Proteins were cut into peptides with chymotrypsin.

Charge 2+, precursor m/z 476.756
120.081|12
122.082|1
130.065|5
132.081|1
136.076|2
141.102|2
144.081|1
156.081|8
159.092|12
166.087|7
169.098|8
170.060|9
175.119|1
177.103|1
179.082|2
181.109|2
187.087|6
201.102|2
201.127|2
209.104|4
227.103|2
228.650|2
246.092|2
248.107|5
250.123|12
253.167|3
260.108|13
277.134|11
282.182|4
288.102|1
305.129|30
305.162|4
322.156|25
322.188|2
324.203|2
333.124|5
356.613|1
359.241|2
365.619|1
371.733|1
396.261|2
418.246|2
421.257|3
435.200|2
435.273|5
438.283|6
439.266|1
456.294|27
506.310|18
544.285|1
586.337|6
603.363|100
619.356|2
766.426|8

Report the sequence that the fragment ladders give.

Precursor: m/z 476.756; charge: 2+; neutral mass: 951.497 Da.

y fragments, read from the C-terminus, starting with one water and one proton (19.018):
y1 166.087: +147.069 = F
y2 322.188: +156.101 = R
y3 435.273: +113.085 = L/I
y4 506.310: +71.037 = A
y5 603.363: +97.053 = P
y6 766.426: +163.063 = Y
Mass difference, last y ion to MH+: 186.08 = W

The matched peptide reads WYPAIRF and has a calculated mass of 951.497 Da. Telling L from I takes more than these masses.

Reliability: very high, 99%
Assignments: {"120.081": "imm. F", "136.076": "imm. Y", "141.102": "int PA-CO", "159.092": "imm. W", "166.087": "y1", "169.098": "int PA", "282.182": "int PAI", "305.162": "y2-NH3", "322.156": "a2", "322.188": "y2", "418.246": "y3-NH3", "435.273": "y3", "438.283": "int PAIR", "506.310": "y4", "586.337": "y5-NH3", "603.363": "y5", "766.426": "y6"}